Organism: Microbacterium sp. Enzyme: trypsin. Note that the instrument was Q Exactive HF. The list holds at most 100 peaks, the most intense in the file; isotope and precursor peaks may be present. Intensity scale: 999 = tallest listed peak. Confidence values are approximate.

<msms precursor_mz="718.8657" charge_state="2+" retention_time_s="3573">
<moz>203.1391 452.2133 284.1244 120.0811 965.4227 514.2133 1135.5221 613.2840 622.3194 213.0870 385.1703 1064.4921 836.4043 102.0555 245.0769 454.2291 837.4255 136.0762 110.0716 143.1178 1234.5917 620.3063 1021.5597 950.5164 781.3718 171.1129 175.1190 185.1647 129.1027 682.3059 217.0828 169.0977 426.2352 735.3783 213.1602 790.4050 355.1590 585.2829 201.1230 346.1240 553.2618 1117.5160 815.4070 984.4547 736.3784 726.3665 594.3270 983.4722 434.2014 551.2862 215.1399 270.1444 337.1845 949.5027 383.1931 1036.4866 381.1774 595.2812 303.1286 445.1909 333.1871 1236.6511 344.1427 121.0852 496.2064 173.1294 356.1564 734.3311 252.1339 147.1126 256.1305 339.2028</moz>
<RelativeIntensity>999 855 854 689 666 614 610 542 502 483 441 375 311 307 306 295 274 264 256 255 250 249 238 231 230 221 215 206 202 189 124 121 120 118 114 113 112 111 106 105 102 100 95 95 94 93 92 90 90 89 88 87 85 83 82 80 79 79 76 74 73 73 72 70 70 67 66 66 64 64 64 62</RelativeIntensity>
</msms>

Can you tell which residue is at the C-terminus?
The residue is alanine (A).

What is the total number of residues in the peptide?
A total of 15 residues.

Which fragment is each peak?
203.1391 = y2 +IA, 815.4070 = y8, 171.1129 = b2 +VA, 383.1931 = b4 +PD, 454.2291 = b5 +A, 551.2862 = b6 +P, 622.3194 = b7 +A, 790.4050 = b9 +PA, 1135.5221 = b12 +TDE, 1234.5917 = b13 +V, 1117.5160 = b12-H2O, 143.1178 = a2, 426.2352 = a5, 594.3270 = a7, 252.1339 = int PAT-H2O, 270.1444 = int PAT, 284.1244 = int APD, 337.1845 = int APAP, 344.1427 = int DEV, 346.1240 = int TDE, 355.1590 = int APDA, 381.1774 = int PDAP, 385.1703 = int PATD, 445.1909 = int TDEV, 452.2133 = int PDAPA, 514.2133 = int PATDE, 553.2618 = int PAPATD, 613.2840 = int PATDEV, 102.0555 = imm. E

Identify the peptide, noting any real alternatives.
* VAPDAPAPATDEVIA 0.99

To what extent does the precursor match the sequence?
The error is -1.8 ppm, given a calculated m/z of 718.8670.